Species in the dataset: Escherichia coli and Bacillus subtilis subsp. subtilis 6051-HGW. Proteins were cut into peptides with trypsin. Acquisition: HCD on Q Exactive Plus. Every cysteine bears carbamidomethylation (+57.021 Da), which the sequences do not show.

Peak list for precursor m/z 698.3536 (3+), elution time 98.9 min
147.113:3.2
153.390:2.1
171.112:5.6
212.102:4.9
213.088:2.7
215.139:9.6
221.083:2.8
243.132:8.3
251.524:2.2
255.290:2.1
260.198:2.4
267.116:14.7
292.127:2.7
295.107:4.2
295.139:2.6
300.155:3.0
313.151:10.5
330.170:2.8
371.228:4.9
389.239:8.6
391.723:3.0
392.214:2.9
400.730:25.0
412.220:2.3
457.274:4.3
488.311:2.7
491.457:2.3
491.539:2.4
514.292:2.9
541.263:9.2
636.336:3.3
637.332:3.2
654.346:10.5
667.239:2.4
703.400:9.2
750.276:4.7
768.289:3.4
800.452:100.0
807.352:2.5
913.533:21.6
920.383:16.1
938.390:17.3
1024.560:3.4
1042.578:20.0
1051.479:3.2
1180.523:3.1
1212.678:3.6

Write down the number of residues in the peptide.
18 residues long.

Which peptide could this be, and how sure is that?
  MYQDETLGIELPNTVELK (confident)

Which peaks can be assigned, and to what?
800.452 y7, 400.730 y7++, 913.533 y8, 1042.578 y9, 938.390 b8, 920.383 b8-H2O, 267.116 a2, 654.346 PNTVEL internal, 313.151 PNT internal, 215.139 TL internal, 703.400 y6, 541.263 PNTVE internal, 389.239 y3, 243.132 IE internal, 171.112 LG internal, 371.228 y3-H2O, 212.102 PN internal, 750.276 b6-H2O, 457.274 y8++, 295.107 b2, 1212.678 y11, 1024.560 y9-H2O, 768.289 b6, 147.113 y1, 1051.479 b9, 1180.523 b10, 391.723 y7-H2O++, 300.155 GIE internal, 392.214 y7-NH3++, 292.127 YQ internal, 488.311 y4, 295.139 PNT-H2O internal, 260.198 y2, 667.239 b5, 412.220 PNTV internal

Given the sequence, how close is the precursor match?
Using the theoretical m/z of 698.3539, one obtains an error of -0.4 ppm.

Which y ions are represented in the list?
y1, y2, y3, y4, y6, y7, y8, y9 and y11.